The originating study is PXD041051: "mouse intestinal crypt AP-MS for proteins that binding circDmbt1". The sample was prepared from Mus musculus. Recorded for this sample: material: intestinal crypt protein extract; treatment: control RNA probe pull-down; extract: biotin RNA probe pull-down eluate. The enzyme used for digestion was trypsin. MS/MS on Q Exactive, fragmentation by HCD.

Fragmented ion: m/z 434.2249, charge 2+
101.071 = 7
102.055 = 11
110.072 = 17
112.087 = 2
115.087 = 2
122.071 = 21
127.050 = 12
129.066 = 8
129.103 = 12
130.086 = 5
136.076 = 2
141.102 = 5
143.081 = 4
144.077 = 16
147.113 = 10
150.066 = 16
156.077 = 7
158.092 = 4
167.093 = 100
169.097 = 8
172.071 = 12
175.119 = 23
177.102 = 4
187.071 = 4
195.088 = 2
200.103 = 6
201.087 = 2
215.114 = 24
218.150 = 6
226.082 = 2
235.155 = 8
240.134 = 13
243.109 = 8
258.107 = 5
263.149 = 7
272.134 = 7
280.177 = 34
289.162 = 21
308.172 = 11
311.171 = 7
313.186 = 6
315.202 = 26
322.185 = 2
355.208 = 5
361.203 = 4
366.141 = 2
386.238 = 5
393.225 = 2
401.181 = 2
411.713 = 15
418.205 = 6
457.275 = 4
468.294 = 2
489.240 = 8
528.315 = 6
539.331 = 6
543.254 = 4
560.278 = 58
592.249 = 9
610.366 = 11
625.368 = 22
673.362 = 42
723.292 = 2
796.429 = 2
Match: (cam)-HLAAENR, probability 0.45; or H(cam)LAAENR, probability 0.40
Protein's organism: Mus musculus
Identified fragments for the first candidate:
167.09: a1+
560.28: y5+
673.36: y6+
280.18: a2+
175.12: y1+
289.16: y2+
110.07: immonium H
308.17: b2+
102.06: immonium E
489.24: y4+
272.13: y2-NH3+
418.21: y3+
158.09: y1-NH3+
543.25: y5-NH3+
143.08: AA internal
195.09: b1+
112.09: immonium R-NH3
115.09: AA-CO internal
401.18: y3-NH3+
201.09: AE internal